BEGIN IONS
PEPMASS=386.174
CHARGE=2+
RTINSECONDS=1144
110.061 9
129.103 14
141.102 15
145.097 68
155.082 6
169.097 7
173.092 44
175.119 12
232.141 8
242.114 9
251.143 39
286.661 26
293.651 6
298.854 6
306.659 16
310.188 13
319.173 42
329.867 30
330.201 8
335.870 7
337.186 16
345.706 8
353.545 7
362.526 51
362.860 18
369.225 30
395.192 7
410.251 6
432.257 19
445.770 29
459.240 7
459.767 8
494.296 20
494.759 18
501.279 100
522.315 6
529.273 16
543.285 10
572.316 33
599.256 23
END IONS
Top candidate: TAS(+79.97)LSGR
Confidence in the match: very strong
Modifications: phosphorylation on S3
Molecular formula: C27H51N10O14P
Intensity explained: 55%
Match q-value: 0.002
From protein: Ethylmalonyl-CoA decarboxylase (ECHDC1, Q9NTX5)
Protein's organism: Homo sapiens
Measured neutral mass: 770.333 Da
Order not shown by the fragments: T1-A2
Peak assignments: 175.119 y1 | 232.141 y2 | 319.173 y3 | 432.257 y4 | 599.256 y5 | 173.092 b2 | 501.279 y5-H3PO4 | 251.143 y5-H3PO4^2 | 572.316 y6-H3PO4 | 286.661 y6-H3PO4^2 | 155.082 b2-H2O | 242.114 b3-H3PO4 | 145.097 a2 | 337.186 precursor-H3PO4^2

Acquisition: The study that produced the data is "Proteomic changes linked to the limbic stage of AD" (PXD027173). Organism: Homo sapiens. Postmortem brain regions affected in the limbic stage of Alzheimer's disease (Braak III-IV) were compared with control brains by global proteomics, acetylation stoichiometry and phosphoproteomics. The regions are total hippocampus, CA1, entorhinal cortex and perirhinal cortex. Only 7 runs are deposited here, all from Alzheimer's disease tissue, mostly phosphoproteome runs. Sample conditions: material: brain tissue, entorhinal cortex; clinical group: Alzheimer's disease (Braak stage III-IV); extract: Fe(III)-IMAC phosphopeptide enrichment. The enzyme used for digestion was trypsin. These are HCD spectra acquired on Q Exactive HF.